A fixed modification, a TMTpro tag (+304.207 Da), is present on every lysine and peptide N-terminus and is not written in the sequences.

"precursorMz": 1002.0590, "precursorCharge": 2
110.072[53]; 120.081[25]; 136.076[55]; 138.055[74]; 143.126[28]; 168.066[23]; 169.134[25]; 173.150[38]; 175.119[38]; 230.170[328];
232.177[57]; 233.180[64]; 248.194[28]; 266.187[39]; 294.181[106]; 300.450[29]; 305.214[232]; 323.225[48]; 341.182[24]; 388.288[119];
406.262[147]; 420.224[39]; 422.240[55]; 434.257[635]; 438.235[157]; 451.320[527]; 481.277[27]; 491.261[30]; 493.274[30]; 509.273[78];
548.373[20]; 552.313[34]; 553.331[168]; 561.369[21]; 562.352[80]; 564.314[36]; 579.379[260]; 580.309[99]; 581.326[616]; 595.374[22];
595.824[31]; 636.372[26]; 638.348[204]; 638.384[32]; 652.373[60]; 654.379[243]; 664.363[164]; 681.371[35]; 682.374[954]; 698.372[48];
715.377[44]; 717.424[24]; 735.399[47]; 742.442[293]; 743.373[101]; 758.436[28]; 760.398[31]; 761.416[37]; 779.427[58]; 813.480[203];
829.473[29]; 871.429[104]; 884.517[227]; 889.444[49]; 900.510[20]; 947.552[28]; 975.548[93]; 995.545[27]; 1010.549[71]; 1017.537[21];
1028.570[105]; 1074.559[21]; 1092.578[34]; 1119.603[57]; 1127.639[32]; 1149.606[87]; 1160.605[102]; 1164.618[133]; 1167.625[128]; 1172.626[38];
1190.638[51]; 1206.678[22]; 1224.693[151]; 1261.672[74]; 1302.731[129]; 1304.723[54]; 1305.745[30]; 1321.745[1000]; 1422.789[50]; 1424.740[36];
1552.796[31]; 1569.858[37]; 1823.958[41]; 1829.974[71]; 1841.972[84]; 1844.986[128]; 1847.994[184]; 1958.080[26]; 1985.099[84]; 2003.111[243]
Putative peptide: not identified
Neutral mass: 2002.103 Da

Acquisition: The sample analysed here came from Homo sapiens. The study seeks molecular signatures of myocardial recovery (reverse remodeling) after left ventricular assist device support in heart failure. Paired pre- and post-LVAD myocardial samples from responders and non-responders, plus non-failing control hearts, were profiled by RNA-seq and TMT proteomics and phosphoproteomics, with follow-up in rodent cardiomyocytes and engineered heart tissues. Enzymatic digestion was performed using trypsin. MS instrument: Q Exactive HF-X. Fragments with a clear isotope pattern were recalculated as singly charged ions.